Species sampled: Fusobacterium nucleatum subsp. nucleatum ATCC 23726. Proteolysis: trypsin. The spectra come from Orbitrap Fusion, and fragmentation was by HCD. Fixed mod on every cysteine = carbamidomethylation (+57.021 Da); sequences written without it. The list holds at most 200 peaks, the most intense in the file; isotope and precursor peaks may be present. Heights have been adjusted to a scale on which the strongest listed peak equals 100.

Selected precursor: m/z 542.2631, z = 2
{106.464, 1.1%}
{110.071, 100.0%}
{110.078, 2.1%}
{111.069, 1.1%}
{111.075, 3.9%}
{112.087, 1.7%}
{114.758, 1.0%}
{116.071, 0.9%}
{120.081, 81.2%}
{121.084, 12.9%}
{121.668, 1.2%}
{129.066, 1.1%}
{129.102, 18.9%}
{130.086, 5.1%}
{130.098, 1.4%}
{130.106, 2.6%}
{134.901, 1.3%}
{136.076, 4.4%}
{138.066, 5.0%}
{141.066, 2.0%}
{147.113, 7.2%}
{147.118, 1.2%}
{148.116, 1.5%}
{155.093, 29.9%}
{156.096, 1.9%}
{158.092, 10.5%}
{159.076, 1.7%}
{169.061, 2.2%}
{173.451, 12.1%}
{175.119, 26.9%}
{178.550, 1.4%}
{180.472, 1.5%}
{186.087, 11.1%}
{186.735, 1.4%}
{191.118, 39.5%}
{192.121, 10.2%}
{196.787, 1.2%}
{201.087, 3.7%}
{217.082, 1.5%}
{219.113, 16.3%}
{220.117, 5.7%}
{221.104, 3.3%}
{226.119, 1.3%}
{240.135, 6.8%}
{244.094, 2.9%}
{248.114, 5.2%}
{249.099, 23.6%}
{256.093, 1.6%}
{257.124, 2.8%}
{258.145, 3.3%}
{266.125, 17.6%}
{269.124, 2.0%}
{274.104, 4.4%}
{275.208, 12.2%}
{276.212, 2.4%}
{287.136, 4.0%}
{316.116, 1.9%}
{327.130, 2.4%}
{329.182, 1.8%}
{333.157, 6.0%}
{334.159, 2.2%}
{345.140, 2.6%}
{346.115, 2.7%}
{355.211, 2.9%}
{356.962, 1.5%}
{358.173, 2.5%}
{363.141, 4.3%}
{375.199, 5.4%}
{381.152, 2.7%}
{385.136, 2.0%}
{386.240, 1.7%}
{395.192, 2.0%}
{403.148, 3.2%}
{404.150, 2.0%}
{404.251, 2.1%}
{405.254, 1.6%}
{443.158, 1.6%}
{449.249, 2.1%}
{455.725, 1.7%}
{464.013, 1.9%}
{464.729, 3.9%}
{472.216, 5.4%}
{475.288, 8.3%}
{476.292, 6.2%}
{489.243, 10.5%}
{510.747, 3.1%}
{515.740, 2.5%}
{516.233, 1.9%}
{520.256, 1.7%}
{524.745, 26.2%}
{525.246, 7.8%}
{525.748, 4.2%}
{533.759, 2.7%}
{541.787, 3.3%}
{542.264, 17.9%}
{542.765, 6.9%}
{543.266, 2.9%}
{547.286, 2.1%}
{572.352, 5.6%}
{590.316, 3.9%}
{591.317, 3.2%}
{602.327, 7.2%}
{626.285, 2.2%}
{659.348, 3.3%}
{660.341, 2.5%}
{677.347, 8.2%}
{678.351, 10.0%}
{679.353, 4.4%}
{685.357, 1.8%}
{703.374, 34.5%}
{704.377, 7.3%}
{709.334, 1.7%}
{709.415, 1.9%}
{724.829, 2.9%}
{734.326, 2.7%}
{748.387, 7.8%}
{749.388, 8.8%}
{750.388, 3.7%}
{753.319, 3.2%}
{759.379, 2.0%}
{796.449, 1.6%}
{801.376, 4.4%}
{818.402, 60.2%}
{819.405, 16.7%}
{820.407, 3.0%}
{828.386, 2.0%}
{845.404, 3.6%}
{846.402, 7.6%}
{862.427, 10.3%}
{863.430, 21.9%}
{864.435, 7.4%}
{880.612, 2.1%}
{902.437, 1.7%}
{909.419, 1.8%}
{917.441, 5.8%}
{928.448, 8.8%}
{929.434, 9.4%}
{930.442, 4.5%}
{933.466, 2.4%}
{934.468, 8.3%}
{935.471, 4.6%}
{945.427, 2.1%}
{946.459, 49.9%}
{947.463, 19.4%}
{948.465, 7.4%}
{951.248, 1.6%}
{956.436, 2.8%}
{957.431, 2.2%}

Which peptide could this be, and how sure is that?
HQDTINAER [very high, 99%]

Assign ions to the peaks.
110.071 is imm H, 818.402 is y(7)+, 946.459 is y(8)+, 703.374 is y(6)+, 175.119 is y(1)+, 249.099 is b(2)-NH3+, 947.463 is y(8)+ iso1, 542.264 is precursor++, 266.125 is b(2)+, 819.405 is y(7)+ iso1, 186.087 is internal NA, 158.092 is y(1)-NH3+, 489.243 is y(4)+, 929.434 is y(8)-NH3+, 928.448 is y(8)-H2O+, 948.465 is y(8)+ iso2, 704.377 is y(6)+ iso1, 602.327 is y(5)+, 542.765 is precursor++ iso1, 375.199 is y(3)+, 472.216 is y(4)-NH3+, 248.114 is b(2)-H2O+, 930.442 is y(8)-NH3+ iso1, 801.376 is y(7)-NH3+, 363.141 is b(3)-H2O+, 287.136 is y(2)-NH3+, 464.729 is y(8)-H2O++, 111.075 is imm H iso1, 201.087 is internal AE, 820.407 is y(7)+ iso2, 244.094 is internal QD, 543.266 is precursor++ iso2, 381.152 is b(3)+, 345.140 is internal QDT, 358.173 is y(3)-NH3+, 327.130 is internal QDT-H2O, 329.182 is internal TIN, 685.357 is y(6)-H2O+, 112.087 is imm R-NH3, 709.334 is b(6)+, 217.082 is internal DT
Apparently also in the isolation window: FANASDAEKK, charge 2, m/z 540.77; its peaks: 147.113 is y(1)+, 219.113 is b(2)+, 275.208 is y(2)+, 333.157 is b(3)+, 404.251 is y(3)+, 475.288 is y(4)+, 590.316 is y(5)+, 677.347 is y(6)+, 748.387 is y(7)+, 862.427 is y(8)+, 933.466 is y(9)+